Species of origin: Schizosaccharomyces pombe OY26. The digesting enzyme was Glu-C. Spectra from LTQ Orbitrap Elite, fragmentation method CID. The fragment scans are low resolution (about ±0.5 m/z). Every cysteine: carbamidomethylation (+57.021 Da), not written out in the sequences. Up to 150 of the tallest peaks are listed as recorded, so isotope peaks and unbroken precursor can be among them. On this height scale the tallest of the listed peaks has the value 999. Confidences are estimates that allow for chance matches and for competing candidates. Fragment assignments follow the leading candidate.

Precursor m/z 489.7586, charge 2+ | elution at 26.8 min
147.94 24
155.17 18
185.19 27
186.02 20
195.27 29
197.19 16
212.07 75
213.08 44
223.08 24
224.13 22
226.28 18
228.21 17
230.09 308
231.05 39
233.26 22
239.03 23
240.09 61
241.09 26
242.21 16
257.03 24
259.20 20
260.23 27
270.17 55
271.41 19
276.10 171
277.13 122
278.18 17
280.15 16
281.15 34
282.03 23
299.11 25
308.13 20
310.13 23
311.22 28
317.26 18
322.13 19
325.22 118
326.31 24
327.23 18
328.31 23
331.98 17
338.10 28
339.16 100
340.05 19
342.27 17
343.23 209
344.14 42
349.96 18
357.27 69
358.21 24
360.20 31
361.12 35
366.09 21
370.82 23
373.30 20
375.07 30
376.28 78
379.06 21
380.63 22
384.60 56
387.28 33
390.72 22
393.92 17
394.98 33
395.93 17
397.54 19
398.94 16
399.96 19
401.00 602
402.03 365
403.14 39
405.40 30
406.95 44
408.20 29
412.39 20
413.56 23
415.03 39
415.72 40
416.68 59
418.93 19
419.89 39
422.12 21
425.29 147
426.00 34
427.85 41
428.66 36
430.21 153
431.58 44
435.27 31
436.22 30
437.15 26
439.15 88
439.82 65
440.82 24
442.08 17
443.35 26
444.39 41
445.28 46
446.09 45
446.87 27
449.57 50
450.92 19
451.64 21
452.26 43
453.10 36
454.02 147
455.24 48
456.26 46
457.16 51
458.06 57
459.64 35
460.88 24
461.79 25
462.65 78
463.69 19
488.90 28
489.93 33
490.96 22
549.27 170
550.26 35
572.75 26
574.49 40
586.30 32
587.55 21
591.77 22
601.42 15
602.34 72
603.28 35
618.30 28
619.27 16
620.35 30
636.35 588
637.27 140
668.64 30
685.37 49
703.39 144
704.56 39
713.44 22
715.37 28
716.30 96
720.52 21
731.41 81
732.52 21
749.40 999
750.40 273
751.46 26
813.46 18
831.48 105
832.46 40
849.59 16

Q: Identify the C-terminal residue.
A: Glutamate, i.e. E.

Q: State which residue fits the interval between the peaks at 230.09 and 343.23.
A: The spacing comes out at 113.14. That corresponds to leucine or isoleucine (L/I), residue mass 113.08.

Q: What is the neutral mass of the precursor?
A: Using (m/z − 1.00728) × 2, the mass is 977.503 Da.

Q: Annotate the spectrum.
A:
ion	m/z
b2	230.09
y2	276.10
b3-H2O	325.22
b3	343.23
b4	430.21
y8++	439.15
y5	549.27
y5 isotope	550.26
y6-H2O	618.30
y6	636.35
y6 isotope	637.27
b7-H2O	685.37
b7	703.39
b7 isotope	704.56
y7-H2O	731.41
y7-H2O isotope	732.52
y7	749.40
y7 isotope	750.40
b8	831.48
b8 isotope	832.46

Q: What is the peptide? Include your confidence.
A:
  TKLSGSEKE | 0.99

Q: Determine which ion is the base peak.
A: Peak m/z 749.40 -> y7: the last 7 residues (LSGSEKE), charge 1+.

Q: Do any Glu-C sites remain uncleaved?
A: The number of missed sites is 1: after E7.

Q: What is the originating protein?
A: Ribosome biogenesis regulatory protein homolog (SPBC29A3.16, O59678), residues 29 to 37.